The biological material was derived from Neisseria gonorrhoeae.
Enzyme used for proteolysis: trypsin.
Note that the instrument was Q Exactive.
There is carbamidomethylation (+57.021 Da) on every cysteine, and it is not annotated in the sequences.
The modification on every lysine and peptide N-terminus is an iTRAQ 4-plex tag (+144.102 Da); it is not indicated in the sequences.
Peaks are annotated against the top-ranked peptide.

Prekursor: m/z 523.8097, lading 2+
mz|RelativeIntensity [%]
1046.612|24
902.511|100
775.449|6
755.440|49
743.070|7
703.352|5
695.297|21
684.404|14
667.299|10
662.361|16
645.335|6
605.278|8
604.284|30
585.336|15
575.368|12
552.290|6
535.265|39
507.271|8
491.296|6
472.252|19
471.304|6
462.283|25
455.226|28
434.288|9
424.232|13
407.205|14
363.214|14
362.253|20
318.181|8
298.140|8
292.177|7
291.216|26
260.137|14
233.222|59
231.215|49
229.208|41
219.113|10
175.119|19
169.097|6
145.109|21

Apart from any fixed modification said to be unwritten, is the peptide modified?
No reportable modification.

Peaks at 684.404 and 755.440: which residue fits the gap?
The gap comes to 71.036. The residue that fits is alanine (A), residue mass 71.037.

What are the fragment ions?
175.119	y1
472.252	y4
585.336	y5
684.404	y6
755.440	y7
292.177	b1
363.214	b2
462.283	b3
575.368	b4
455.226	y4-NH3
434.288	a3
1046.612	precursor
298.140	int. PAE
145.109	tag ion

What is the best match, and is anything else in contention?
FAVLPAER (prob. 0.99)
Probably mixed in: DFQCVIGNEAK, charge 3, m/z 523.61; its peaks: y1 291.216, y2 362.253, b2 407.205, y3 491.296, b3 535.265, y5 662.361, b4 695.297